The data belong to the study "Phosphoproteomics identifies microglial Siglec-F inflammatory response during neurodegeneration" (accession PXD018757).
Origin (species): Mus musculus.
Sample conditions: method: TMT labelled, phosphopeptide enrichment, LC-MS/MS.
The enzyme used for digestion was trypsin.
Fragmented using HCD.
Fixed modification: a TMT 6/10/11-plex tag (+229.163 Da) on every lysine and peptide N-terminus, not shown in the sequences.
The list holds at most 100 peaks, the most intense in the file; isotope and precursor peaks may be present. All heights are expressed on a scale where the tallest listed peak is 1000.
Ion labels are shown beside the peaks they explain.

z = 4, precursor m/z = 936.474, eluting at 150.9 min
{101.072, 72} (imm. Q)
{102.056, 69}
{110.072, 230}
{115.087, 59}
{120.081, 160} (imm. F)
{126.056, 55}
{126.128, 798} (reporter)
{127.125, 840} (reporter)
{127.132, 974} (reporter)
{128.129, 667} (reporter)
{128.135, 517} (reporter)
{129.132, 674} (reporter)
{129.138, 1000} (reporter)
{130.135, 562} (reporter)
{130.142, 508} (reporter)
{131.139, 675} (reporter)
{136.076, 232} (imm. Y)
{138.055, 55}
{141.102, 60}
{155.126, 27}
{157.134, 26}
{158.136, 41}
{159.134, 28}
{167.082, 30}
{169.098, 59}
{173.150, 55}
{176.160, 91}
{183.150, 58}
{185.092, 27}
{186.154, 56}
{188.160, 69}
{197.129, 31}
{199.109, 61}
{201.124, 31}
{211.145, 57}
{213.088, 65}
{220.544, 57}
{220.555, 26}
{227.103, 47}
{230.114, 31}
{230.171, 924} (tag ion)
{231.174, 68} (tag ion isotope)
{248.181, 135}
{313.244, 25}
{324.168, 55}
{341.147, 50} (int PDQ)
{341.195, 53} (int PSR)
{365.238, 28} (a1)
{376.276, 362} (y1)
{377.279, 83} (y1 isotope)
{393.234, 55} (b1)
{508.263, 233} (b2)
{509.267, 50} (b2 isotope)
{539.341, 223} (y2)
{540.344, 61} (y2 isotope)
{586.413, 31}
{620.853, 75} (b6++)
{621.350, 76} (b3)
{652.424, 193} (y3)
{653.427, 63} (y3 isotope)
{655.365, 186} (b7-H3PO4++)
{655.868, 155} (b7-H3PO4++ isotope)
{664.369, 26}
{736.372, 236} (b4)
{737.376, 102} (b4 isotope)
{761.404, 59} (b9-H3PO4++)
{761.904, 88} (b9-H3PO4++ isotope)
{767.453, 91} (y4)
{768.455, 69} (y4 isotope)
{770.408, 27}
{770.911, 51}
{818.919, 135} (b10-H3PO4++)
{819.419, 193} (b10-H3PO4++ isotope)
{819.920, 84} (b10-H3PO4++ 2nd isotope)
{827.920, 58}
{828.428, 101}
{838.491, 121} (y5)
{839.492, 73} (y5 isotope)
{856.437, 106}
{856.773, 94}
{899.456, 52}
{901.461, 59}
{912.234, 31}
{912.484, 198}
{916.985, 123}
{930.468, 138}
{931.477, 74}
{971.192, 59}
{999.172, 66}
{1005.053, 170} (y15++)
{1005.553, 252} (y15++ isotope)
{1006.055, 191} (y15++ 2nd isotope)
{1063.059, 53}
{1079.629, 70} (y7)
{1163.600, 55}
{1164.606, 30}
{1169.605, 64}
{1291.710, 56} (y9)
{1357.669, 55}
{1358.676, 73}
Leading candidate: YDLDFKS(ph)PDDPSRYITPDQLADLYK
P(correct): 90%
Molecular formula: C159[13C]12H260N34[15N]3O54P | Explained intensity: 79% | Taxon: Mus musculus | Observed mass: 3741.867 Da | Order not fixed by the main ion series: F5-K6, S7-D10, P11-T16, P17-D18, Q19-L20